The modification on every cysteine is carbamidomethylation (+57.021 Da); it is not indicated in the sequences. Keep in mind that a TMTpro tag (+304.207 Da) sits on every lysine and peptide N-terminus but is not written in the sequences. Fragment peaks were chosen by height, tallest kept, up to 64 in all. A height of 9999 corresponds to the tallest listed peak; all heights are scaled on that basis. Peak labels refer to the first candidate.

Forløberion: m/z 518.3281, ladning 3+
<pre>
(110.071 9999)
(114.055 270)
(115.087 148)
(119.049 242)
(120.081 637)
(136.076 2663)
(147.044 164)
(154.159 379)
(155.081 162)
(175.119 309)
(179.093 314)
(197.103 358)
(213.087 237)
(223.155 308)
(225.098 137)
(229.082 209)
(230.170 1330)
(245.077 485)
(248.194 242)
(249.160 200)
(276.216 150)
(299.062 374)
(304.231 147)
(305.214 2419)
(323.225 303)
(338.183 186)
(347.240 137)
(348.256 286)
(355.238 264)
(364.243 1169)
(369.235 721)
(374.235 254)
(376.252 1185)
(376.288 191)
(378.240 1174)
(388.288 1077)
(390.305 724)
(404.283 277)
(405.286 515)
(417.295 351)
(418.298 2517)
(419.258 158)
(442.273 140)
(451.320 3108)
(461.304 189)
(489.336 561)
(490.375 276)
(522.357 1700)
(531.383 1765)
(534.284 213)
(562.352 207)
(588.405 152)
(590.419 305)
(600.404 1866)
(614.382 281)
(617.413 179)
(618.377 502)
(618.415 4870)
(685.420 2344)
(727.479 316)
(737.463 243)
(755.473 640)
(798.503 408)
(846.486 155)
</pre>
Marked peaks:
  451.320 y1 +K
  522.357 y2 +A
  685.420 y3 +Y
  798.503 y4 +I
  418.298 b1 +I
  531.383 b2 +L
  618.415 b3 +S
  755.473 b4 +H
  378.240 b4(2+)
  600.404 b3-H2O
  737.463 b4-H2O
  369.235 b4-H2O(2+)
  390.305 a1
  590.419 a3
  727.479 a4
  197.103 SH-CO internal
  225.098 SH internal
  338.183 LSH internal
  110.071 imm H
  136.076 imm Y
  305.214 intact tag
Best hit: ILSHIYAK
P(correct): 0.99
Alternatives: n/a
Modified residues: only the fixed ones
Elemental formula: C61[13C]14H123N13[15N]4O17
Source protein: Phosphorylase b kinase regulatory subunit alpha, liver isoform (PHKA2, P46019)
Protein positions: 478-485
Measured neutral mass: 1551.962 Da

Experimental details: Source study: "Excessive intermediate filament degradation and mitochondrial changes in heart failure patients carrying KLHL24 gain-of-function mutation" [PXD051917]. The sample analysed here came from Homo sapiens. The enzyme used for digestion was trypsin. The peptide ions were fragmented by HCD; the mass spectrometer was Orbitrap Exploris 480.